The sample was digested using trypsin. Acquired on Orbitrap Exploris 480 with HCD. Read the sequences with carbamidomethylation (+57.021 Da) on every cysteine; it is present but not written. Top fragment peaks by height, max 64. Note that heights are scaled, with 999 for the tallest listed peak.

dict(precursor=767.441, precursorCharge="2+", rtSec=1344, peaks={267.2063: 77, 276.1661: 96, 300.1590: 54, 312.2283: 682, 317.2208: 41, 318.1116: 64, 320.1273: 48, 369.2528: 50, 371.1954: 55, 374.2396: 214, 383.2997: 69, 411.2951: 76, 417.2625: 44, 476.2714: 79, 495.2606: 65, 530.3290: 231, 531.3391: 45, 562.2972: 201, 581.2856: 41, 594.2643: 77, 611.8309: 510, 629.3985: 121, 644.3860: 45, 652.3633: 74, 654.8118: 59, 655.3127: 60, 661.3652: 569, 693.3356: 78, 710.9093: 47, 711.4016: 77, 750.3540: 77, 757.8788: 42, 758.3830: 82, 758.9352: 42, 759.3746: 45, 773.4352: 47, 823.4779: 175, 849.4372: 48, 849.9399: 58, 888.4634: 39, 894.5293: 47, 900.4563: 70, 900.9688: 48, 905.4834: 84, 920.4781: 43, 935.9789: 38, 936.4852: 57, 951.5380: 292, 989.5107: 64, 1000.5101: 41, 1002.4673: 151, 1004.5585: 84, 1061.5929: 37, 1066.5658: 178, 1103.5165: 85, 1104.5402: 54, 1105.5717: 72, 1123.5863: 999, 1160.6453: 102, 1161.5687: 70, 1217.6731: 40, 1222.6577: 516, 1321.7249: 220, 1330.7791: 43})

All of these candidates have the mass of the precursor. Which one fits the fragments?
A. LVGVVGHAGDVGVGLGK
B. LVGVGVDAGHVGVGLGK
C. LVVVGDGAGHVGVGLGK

Answer: C
b and y ions matched in the spectrum: 14 for A, 16 for B and 21 for C.

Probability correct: 0.99
Ion assignments:
312.2283 → b3
317.2208 → y3
371.1954 → int(VVGD)
374.2396 → y4
383.2997 → a4
411.2951 → b4
476.2714 → y11²⁺
530.3290 → y6
562.2972 → y13²⁺
611.8309 → y14²⁺
629.3985 → y7
652.3633 → y15-H2O²⁺
661.3652 → y15²⁺
711.4016 → b8
758.9352 → p-NH3²⁺
823.4779 → y9
905.4834 → b10
951.5380 → y11
1004.5585 → b11
1066.5658 → y12
1105.5717 → y13-H2O
1123.5863 → y13
1160.6453 → b13
1217.6731 → b14
1222.6577 → y14
1321.7249 → y15